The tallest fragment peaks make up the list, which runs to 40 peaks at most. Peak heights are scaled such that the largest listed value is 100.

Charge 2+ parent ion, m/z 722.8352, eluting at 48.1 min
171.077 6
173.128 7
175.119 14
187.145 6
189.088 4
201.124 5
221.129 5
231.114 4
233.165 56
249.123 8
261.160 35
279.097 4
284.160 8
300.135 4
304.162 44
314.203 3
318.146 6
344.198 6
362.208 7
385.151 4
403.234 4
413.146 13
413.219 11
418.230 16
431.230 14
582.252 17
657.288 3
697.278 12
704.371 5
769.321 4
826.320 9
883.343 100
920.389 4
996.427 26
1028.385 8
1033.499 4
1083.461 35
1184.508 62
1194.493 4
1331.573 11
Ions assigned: 175.119 is y1 | 304.162 is y2 | 582.252 is y4 | 697.278 is y5 | 826.320 is y6 | 883.343 is y7 | 996.427 is y8 | 1083.461 is y9 | 1184.508 is y10 | 1331.573 is y11 | 261.160 is b2 | 362.208 is b3 | 657.288 is y11-18^2+ | 344.198 is b3-18 | 431.230 is b4-18 | 233.165 is a2 | 171.077 is internal-TS-18 | 173.128 is internal-SI-28 | 189.088 is internal-TS | 201.124 is internal-SI | 221.129 is internal-FT-28 | 231.114 is internal-FT-18 | 249.123 is internal-FT | 279.097 is internal-DY
Rank 1: IFTSIGEDYDER
Probability: 99%
Also possible: n/a
Calculated mass: 1443.6518 Da; Mass error: +2.8 ppm; Explained intensity: 83%; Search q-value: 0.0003; From protein: Prohibitin 1 (PHB1, P35232); Residues: 106-117; Protein's organism: Homo sapiens

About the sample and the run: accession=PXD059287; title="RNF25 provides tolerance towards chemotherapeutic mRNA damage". The sample was sourced from Homo sapiens. Experimental condition: strain: HAP1; material: cells; dose: 5 µM; time: 4 hours; extract: diGly (ubiquitin remnant) peptide enrichment. Enzyme: trypsin. Tandem mass spectra were obtained on Q Exactive Plus by means of HCD fragmentation.